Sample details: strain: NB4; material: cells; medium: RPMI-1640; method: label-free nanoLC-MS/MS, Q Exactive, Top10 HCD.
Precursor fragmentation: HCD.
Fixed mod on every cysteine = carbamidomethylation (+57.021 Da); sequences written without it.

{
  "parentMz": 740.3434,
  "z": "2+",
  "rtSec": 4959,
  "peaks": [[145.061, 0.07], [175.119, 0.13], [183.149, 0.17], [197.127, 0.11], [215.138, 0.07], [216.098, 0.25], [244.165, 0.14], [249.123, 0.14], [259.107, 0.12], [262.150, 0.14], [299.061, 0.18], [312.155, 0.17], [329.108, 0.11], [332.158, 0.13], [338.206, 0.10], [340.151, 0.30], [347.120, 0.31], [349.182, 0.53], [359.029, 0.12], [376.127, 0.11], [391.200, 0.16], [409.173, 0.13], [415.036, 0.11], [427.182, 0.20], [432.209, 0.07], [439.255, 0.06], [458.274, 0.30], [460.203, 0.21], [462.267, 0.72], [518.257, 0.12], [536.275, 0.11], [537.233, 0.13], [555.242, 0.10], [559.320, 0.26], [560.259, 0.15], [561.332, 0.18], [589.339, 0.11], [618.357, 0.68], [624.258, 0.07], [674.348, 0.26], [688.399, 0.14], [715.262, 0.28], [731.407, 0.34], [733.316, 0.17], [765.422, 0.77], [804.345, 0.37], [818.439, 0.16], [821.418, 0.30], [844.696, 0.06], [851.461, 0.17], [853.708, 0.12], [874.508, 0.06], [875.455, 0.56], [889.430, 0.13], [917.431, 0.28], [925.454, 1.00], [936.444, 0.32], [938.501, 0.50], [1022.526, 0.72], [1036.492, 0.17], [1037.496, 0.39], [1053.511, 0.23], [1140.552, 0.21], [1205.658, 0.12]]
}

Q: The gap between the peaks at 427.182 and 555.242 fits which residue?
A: That is a gap of 128.060, so it matches glutamine (Q) (residue mass 128.059).

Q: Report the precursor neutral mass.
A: It comes to 1478.672 Da, via (m/z − 1.00728) × 2.

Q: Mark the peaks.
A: 175.12 is y(1), 216.10 is int(SQ), 262.15 is y(2), 312.16 is a(3), 332.16 is y(3)-NH3, 340.15 is b(3), 349.18 is y(3), 376.13 is int(SQC), 409.17 is b(4)-H2O, 427.18 is b(4), 462.27 is y(4), 518.26 is y(9)-H2O++, 537.23 is b(5)-H2O, 555.24 is b(5), 561.33 is y(5), 618.36 is y(6), 765.42 is y(7), 925.45 is y(8), 1036.49 is y(9)-NH3, 1053.51 is y(9), 1140.55 is y(10)

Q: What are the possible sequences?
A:
- (-17.03)-QEVSQCFGVLSSR	90%

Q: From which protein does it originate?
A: DNA damage-binding protein 1 (DDB1, Q16531), residues 727 to 739.